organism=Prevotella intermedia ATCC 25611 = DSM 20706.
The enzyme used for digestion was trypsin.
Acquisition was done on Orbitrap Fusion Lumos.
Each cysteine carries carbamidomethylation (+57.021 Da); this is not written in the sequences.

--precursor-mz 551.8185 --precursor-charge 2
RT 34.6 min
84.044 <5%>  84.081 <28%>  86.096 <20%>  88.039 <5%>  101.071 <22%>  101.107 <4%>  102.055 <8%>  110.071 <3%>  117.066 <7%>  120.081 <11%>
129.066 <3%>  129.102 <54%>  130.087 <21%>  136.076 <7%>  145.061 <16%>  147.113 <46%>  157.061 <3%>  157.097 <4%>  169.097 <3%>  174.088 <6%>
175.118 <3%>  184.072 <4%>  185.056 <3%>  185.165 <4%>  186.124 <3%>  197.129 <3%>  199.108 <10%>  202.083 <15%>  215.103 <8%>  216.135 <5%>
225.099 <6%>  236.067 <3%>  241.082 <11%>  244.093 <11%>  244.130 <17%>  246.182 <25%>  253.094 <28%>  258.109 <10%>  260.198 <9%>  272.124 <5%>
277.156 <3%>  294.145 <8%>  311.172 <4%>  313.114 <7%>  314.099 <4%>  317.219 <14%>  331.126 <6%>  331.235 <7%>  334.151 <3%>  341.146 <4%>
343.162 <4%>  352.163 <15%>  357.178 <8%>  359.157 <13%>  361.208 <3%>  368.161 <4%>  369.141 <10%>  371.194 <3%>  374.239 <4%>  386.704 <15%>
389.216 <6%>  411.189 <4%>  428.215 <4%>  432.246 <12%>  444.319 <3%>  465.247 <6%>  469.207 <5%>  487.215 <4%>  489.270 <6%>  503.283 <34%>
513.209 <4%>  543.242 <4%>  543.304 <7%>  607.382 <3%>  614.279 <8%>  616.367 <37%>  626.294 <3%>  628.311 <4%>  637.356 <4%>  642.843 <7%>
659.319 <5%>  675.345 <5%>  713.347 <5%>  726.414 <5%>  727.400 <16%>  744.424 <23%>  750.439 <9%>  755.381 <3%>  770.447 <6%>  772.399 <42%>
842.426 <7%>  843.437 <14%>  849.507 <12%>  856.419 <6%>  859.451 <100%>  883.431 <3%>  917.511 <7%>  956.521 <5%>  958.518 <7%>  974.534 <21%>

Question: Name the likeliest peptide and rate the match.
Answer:
  KGFYYIALK: confident

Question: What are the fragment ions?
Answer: 84.081 Imm-K-NH3 | 86.096 Imm-L/I | 101.107 a1 | 120.081 Imm-F | 129.102 y1-H2O | 130.087 y1-NH3 | 136.076 Imm-Y | 147.113 y1 | 169.097 b2-NH3 | 186.124 b2 | 260.198 y2 | 331.235 y3 | 368.161 internal GFY | 386.704 b6++ | 444.319 y4 | 543.304 prec-NH3++ | 607.382 y5 | 659.319 b5 | 755.381 b6-NH3 | 770.447 y6 | 772.399 b6 | 843.437 b7 | 917.511 y7 | 956.521 b8 | 974.534 y8
Looks chimeric with: SGVDQLADAVK (2+, m/z 551.79): 145.061 b2 | 244.130 b3 | 246.182 y2 | 317.219 y3 | 359.157 b4 | 432.246 y4 | 487.215 b5 | 503.283 y5 | 616.367 y6 | 744.424 y7 | 859.451 y8 | 958.518 y9